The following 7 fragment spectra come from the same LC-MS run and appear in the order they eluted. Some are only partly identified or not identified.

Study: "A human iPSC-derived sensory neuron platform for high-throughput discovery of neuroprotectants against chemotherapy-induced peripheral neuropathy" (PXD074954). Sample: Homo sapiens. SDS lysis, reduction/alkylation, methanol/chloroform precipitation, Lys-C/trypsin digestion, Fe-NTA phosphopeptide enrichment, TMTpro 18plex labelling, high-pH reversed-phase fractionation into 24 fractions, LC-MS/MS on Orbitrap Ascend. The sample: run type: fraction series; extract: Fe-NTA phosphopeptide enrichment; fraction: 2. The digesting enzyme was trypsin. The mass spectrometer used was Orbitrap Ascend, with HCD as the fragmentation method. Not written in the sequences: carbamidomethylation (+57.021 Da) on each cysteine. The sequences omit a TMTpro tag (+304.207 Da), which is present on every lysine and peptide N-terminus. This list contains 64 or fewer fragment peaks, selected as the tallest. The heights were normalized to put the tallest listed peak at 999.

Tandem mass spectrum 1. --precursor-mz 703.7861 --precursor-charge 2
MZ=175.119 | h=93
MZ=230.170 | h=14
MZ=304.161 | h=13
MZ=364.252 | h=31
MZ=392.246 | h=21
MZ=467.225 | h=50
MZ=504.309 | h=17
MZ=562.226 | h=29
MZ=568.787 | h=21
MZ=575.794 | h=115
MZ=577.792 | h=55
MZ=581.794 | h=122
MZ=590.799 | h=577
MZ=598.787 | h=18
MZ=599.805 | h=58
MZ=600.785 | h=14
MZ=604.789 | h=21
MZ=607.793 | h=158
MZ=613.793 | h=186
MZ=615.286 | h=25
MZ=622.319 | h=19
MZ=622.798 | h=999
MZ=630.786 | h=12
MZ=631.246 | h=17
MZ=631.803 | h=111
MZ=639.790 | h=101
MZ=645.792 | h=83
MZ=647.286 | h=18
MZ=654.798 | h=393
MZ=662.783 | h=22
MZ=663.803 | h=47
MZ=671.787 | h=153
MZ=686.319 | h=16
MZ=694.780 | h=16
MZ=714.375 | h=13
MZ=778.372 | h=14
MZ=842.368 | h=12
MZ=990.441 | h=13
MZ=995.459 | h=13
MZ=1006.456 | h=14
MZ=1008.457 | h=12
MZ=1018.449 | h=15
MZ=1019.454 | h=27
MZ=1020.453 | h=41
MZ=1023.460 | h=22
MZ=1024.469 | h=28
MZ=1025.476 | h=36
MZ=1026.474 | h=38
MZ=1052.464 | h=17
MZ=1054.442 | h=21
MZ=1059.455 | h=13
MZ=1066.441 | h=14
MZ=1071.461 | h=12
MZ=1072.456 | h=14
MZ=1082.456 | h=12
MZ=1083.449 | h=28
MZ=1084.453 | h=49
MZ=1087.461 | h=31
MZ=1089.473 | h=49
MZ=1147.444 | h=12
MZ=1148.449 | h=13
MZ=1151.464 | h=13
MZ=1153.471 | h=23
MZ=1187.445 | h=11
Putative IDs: {"SM(ox)M(ox)SS(ph)YER": 0.60, "SM(ox)M(ox)S(ph)SYER": 0.40}
Too few site-determining ions to place the modification firmly.
What each peak is (top candidate):
654.798	precursor-H3PO4++
671.787	precursor-CH4SO++
175.119	y1
467.225	y3
364.252	a1
392.246	b1
622.319	b3-CH4SO
694.780	precursor-H2O++
686.319	b3
304.161	y2
842.368	b5-H3PO4

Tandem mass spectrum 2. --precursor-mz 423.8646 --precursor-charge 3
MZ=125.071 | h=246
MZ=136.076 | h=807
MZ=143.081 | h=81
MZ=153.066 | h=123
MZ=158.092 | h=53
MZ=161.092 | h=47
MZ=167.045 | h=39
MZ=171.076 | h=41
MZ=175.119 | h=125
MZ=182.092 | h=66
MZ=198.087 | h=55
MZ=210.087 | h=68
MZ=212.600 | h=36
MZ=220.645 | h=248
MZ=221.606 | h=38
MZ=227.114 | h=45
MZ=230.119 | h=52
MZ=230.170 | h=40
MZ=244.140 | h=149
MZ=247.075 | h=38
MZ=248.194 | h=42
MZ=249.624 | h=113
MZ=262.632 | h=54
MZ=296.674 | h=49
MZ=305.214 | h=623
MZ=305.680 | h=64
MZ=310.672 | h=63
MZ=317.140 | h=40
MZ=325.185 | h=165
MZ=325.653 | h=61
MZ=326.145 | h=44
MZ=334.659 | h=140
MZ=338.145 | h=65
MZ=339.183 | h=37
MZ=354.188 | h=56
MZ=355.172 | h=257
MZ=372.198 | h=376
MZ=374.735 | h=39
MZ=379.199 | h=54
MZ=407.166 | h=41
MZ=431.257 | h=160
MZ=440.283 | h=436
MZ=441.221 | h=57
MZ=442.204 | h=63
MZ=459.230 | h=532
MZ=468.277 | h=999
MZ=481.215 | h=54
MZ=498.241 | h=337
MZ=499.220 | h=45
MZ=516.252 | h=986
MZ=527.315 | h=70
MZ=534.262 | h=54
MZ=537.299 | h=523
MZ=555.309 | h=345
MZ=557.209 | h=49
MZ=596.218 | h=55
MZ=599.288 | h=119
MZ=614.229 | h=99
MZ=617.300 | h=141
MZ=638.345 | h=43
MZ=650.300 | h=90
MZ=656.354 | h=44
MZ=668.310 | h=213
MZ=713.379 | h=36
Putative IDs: {"YSTGSQS(ph)R": 0.99}
Molecular formula: C43[13C]7H82N13[15N]2O21P
Precursor error: -0.2 ppm
Matched intensity: 63%
Cleavages seen: 5 of 7
What each peak is:
468.277	b1
516.252	y5-H3PO4
136.076	immonium Y
305.214	tag ion
459.230	y4-H3PO4
537.299	b2-H2O
440.283	a1
372.198	y3-H3PO4
555.309	b2
244.140	y2-H3PO4
617.300	y6-H3PO4
175.119	y1
614.229	y5
527.315	a2
596.218	y5-H2O
158.092	y1-NH3
230.119	y4-H3PO4++
557.209	y4
656.354	b3
638.345	b3-H2O
713.379	b4

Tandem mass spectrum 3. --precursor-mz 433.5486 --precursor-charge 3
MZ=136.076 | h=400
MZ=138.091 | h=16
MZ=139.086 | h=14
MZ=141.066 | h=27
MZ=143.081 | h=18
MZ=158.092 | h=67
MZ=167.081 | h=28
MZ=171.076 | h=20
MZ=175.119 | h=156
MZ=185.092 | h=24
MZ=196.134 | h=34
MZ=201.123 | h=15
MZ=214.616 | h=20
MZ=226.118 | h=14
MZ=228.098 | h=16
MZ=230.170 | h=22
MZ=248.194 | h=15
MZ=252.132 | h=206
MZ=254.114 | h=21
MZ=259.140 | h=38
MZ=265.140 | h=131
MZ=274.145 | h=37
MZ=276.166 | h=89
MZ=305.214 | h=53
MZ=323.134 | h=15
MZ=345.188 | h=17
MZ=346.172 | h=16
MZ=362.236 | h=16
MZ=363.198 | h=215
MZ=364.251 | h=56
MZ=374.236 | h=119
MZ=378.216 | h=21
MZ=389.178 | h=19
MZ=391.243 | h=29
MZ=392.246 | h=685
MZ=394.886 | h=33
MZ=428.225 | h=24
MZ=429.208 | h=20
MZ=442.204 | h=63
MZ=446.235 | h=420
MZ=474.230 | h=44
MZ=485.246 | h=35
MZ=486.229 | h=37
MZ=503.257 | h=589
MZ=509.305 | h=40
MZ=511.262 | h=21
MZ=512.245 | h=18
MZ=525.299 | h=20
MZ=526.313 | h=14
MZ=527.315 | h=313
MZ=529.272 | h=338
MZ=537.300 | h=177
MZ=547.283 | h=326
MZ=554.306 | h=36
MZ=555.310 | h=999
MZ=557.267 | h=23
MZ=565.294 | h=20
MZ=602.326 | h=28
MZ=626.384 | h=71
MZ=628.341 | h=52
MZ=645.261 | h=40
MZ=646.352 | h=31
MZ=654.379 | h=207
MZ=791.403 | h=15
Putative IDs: {"SYVTT(ph)STR": 0.98}
Molecular formula: C46[13C]7H89N12[15N]2O21P
Precursor error: -0.0 ppm
Matched intensity: 66%
Cleavages seen: 6 of 7
What each peak is:
555.310	b2
392.246	b1
446.235	y4-H3PO4
136.076	immonium Y
547.283	y5-H3PO4
527.315	a2
363.198	y3
654.379	b3
537.300	b2-H2O
175.119	y1
276.166	y2
626.384	a3
158.092	y1-NH3
364.251	a1
305.214	tag ion
645.261	y5
259.140	y2-NH3
274.145	y5-H3PO4++
646.352	y6-H3PO4
345.188	y3-H2O
346.172	y3-NH3
323.134	y5++
201.123	VT internal

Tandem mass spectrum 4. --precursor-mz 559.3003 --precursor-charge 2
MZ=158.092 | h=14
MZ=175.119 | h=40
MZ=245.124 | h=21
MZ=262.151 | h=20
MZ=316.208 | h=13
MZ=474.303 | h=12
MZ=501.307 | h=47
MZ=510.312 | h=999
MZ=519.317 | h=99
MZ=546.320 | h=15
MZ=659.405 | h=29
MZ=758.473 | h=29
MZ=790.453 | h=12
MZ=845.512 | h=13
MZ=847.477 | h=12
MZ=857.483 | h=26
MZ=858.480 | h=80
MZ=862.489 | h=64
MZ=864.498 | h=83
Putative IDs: {"TAS(ph)LVSR": 0.50, "T(ph)ASLVSR": 0.50}
Too few site-determining ions to place the modification firmly.
What each peak is (top candidate):
510.312	precursor-H3PO4++
175.119	y1
659.405	b4-H3PO4
758.473	b5-H3PO4
245.124	y2-NH3
262.151	y2
546.320	b3-H3PO4
158.092	y1-NH3
845.512	b6-H3PO4
474.303	y4

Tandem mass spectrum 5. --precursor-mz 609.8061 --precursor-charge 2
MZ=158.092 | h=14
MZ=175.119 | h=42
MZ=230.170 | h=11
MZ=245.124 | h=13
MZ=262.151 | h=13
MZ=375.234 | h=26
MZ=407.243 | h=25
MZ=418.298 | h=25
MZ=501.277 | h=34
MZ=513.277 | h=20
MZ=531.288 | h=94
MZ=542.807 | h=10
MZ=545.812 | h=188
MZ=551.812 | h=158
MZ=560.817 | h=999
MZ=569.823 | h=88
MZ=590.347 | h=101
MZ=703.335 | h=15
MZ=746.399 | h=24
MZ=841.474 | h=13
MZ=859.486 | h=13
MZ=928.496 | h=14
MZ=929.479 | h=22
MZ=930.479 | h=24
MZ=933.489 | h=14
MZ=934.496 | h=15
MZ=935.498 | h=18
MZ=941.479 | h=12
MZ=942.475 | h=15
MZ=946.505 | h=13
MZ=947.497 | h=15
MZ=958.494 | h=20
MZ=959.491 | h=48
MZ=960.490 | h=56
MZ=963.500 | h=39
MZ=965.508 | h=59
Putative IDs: {"LGDSS(ph)LSR": 0.50, "LGDS(ph)SLSR": 0.45}
Too few site-determining ions to place the modification firmly.
What each peak is (top candidate):
560.817	precursor-H3PO4++
590.347	b3
531.288	y5-H3PO4
175.119	y1
375.234	y3
418.298	b1
746.399	b5-H3PO4
703.335	y7-H3PO4
158.092	y1-NH3
245.124	y2-NH3
859.486	b6-H3PO4
262.151	y2

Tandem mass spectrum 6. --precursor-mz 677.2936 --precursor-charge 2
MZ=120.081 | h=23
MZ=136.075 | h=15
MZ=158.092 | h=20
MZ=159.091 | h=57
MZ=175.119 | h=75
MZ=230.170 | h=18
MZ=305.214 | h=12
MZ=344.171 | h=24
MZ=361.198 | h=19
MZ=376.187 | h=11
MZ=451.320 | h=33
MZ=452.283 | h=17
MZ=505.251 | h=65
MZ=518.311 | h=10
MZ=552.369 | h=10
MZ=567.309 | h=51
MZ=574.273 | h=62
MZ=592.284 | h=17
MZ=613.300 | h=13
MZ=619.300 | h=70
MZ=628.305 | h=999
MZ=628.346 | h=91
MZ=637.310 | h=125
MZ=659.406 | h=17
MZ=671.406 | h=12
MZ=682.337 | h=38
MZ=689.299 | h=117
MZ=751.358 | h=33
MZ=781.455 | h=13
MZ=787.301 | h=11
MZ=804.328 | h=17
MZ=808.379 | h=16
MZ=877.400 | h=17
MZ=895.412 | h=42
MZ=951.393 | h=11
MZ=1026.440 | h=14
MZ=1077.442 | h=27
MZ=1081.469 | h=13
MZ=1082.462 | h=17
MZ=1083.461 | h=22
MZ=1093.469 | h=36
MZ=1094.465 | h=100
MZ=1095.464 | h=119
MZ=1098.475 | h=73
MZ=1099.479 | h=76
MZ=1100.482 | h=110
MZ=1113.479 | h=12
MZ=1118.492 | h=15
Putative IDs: {"FDDS(ph)GSWR": 0.99}
Molecular formula: C50[13C]7H82N13[15N]2O21P
Precursor error: +0.3 ppm
Matched intensity: 60%
Cleavages seen: 6 of 7
What each peak is:
628.305	precursor-H3PO4++
689.299	y6-H3PO4
175.119	y1
505.251	y4
574.273	y5-H3PO4
159.091	immonium W
567.309	b2
895.412	b6-H3PO4
682.337	b3
751.358	b4-H3PO4
344.171	y2-NH3
120.081	immonium F
158.092	y1-NH3
361.198	y2
452.283	b1
804.328	y7-H3PO4
808.379	b5-H3PO4
305.214	tag ion

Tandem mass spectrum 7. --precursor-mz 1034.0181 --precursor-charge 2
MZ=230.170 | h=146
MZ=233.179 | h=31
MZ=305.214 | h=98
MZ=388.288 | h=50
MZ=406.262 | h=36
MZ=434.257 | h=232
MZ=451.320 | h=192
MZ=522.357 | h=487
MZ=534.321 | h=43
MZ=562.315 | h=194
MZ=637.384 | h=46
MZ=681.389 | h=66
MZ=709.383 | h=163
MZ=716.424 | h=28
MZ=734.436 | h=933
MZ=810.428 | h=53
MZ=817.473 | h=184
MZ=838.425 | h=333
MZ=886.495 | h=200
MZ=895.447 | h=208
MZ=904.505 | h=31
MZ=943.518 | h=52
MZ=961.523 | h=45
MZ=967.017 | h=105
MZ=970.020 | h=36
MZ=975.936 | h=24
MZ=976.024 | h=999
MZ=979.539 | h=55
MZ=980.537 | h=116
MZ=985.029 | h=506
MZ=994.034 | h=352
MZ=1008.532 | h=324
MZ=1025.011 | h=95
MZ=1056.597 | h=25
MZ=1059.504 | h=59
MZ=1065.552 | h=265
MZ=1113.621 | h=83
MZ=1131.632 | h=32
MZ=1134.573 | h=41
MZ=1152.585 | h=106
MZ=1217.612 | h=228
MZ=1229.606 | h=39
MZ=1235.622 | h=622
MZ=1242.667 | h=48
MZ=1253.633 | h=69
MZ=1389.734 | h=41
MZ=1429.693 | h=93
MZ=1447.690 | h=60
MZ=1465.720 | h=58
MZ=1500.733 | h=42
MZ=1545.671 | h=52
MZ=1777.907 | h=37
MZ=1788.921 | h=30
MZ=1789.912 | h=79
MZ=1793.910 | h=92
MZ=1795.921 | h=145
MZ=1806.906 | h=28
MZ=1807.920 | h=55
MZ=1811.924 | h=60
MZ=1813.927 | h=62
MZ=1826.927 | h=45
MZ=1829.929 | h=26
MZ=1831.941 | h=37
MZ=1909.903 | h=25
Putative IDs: {"EQFEGLGST(ph)PDAK": 0.99}
Molecular formula: C75[13C]14H142N17[15N]4O32P
Precursor error: -0.1 ppm
Matched intensity: 62%
Cleavages seen: 12 of 12
What each peak is:
734.436	y4
1235.622	b9-H3PO4
985.029	precursor-H3PO4++
522.357	y2
838.425	b4
1008.532	b6
1065.552	b7
434.257	b1
895.447	b5
562.315	b2
451.320	y1
817.473	y5-H3PO4
709.383	b3
980.537	a6
1152.585	b8
305.214	tag ion
1025.011	precursor-H2O++
681.389	a3
1447.690	b11-H3PO4
1059.504	y7
810.428	a4
1545.671	b11
637.384	y3
961.523	y7-H3PO4
534.321	a2
1134.573	b8-H2O
1229.606	y9
406.262	a1
1131.632	y9-H3PO4
904.505	y6-H3PO4
716.424	y4-H2O